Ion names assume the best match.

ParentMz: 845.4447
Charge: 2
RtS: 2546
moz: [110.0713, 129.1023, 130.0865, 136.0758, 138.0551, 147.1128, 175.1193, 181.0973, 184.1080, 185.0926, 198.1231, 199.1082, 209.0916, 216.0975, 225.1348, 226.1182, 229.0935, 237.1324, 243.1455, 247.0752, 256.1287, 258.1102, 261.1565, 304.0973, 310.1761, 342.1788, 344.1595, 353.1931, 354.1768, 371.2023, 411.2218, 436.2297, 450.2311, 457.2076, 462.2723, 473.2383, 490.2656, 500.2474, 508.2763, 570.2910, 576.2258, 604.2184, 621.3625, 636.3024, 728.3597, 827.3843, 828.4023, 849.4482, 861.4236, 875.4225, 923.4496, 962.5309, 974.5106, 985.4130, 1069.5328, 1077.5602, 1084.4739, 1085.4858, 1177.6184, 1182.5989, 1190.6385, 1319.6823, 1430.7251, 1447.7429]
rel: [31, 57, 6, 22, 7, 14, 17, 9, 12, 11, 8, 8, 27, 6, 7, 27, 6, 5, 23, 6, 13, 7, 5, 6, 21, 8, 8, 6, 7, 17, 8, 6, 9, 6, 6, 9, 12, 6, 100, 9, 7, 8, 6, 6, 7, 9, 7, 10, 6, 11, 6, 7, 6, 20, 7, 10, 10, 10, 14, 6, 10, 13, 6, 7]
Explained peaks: 147.1128: y1+ +K | 310.1761: y2+ +Y | 411.2218: y3+ +T | 508.2763: y4+ +P | 621.3625: y5+ +I | 849.4482: y7+ +NN | 962.5309: y8+ +I | 1077.5602: y9+ +D | 1190.6385: y10+ +L | 1319.6823: y11+ +E | 1447.7429: y12+ +Q | 243.1455: b2+ +NK | 371.2023: b3+ +Q | 500.2474: b4+ +E | 728.3597: b6+ +LD | 1069.5328: b9+ +INN | 1182.5989: b10+ +I | 129.1023: y1-H2O+ | 130.0865: y1-NH3+ | 490.2656: y4-H2O+ | 1430.7251: y12-NH3+ | 225.1348: b2-H2O+ | 226.1182: b2-NH3+ | 353.1931: b3-H2O+ | 354.1768: b3-NH3+ | 181.0973: PT-H2O internal | 199.1082: PT internal | 229.0935: NN internal | 258.1102: QE internal | 342.1788: INN internal | 457.2076: DINN internal | 136.0758: imm. Y
Interpretation: NKQELDINNIPTYK, secure, 99%
Modifications: none
Formula: C74H120N20O25
Monoisotopic mass: 1688.8733 Da
Mass error: +0.9 ppm
Bonds covered: 11 of 13
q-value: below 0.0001
From protein: Calbindin (CALB1, Q95MF4)
Protein positions: 222-235
Measured neutral mass: 1688.875 Da
Residues the ladder does not order: N1-K2

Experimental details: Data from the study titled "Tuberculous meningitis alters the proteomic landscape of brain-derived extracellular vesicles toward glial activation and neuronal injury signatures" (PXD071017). The sample under study is from Oryctolagus cuniculus. Experimental condition: material: brain-derived extracellular vesicles. The protein sample was treated with trypsin for digestion. The experiment used Orbitrap Exploris 240 as its mass spectrometer.